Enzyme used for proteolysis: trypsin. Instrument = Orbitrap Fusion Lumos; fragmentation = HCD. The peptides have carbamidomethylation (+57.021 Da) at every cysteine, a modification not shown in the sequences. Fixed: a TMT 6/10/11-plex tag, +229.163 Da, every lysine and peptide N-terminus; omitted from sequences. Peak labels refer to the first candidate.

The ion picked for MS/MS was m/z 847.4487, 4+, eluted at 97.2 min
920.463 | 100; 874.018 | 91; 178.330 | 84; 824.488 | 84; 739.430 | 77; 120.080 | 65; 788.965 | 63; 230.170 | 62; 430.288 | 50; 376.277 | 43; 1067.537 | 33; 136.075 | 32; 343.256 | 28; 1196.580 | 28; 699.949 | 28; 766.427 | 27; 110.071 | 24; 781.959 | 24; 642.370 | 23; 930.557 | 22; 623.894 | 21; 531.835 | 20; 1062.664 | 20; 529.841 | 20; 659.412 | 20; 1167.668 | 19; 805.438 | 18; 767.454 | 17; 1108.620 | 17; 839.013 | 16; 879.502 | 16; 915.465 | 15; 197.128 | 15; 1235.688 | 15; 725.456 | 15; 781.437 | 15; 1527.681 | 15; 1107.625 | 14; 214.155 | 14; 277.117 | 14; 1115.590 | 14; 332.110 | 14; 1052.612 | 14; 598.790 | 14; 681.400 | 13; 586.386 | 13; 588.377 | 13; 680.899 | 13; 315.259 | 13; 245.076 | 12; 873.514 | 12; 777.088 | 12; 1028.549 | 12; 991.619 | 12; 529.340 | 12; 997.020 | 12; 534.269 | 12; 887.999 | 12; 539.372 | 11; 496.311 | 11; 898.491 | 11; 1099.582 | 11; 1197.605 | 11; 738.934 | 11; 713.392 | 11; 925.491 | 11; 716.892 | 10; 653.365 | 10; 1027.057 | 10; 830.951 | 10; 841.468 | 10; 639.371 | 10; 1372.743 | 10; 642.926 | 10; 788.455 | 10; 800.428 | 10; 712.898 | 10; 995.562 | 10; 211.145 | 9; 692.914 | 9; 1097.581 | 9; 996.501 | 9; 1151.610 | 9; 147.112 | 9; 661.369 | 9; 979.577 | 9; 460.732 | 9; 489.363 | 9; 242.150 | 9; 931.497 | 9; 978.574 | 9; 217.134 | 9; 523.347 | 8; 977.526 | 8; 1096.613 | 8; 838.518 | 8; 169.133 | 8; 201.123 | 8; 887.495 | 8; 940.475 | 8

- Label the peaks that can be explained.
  [(376.277, "y1"), (991.619, "y4"), (496.311, "y4++"), (1062.664, "y5"), (531.835, "y5++"), (588.377, "y6++"), (623.894, "y7++"), (659.412, "y8++"), (739.430, "y9++"), (788.965, "y10++"), (824.488, "y11++"), (874.018, "y12++"), (930.557, "y13++"), (430.288, "b2"), (642.370, "b4"), (805.438, "b5"), (920.463, "b6"), (1067.537, "b7"), (1196.580, "b8"), (1527.681, "b11"), (211.145, "IP internal"), (245.076, "DE internal"), (277.117, "FE internal"), (332.110, "ESD internal"), (120.080, "imm F"), (136.075, "imm Y"), (230.170, "whole tag")]

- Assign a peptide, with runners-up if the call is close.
  SIPDYDFESDEIVAVCAAIAEKEK
Probability: 99%

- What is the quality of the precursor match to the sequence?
  Calc. m/z 847.4466, error +2.5 ppm.

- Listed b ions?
  b2, b4, b5, b6, b7, b8 and b11.